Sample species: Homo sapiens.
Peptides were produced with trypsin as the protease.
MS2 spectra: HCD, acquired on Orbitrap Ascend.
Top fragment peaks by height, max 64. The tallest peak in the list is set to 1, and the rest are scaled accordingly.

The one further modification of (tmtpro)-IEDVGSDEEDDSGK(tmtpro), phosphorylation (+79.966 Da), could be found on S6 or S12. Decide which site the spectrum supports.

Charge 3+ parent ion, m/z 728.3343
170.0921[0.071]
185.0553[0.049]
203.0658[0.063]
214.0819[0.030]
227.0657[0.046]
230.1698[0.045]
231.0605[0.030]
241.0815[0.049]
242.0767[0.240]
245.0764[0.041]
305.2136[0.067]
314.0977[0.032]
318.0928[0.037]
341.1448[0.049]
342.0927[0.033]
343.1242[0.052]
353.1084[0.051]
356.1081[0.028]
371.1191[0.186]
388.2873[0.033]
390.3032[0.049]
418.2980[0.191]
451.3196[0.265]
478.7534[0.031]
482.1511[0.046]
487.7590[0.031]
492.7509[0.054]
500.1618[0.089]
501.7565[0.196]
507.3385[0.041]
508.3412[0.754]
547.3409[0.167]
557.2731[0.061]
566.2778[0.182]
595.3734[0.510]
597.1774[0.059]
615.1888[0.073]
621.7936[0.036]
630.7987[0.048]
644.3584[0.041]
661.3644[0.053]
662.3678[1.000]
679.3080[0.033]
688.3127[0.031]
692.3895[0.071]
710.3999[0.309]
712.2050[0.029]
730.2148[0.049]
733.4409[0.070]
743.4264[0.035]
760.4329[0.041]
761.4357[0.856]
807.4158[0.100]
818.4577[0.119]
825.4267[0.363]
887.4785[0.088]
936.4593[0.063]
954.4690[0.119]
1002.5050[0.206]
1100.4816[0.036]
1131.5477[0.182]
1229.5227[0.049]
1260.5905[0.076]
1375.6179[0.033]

S6 bears the modification, and the peptide is (tmtpro)-IEDVGS(ph)DEEDDSGK(tmtpro). The observation of y3 at 595.3734, y4 at 710.3999 and y5 at 825.4267 is consistent with S6 and inconsistent with S12.

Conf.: near certain, 99%
What each peak is:
  451.3196 y1
  508.3412 y2
  595.3734 y3
  710.3999 y4
  825.4267 y5
  954.4690 y6
  418.2980 b1
  547.3409 b2
  662.3678 b3
  761.4357 b4
  818.4577 b5
  1100.4816 b7
  1229.5227 b8
  692.3895 y4-H2O
  807.4158 y5-H2O
  936.4593 y6-H2O
  644.3584 b3-H2O
  743.4264 b4-H2O
  887.4785 b6-H3PO4
  1002.5050 b7-H3PO4
  1131.5477 b8-H3PO4
  1260.5905 b9-H3PO4
  1375.6179 b10-H3PO4
  390.3032 a1
  733.4409 a4
  185.0553 internal DS-H2O
  203.0658 internal DS
  227.0657 internal ED-H2O
  231.0605 internal DD
  245.0764 internal ED
  318.0928 internal DDS
  305.2136 intact tag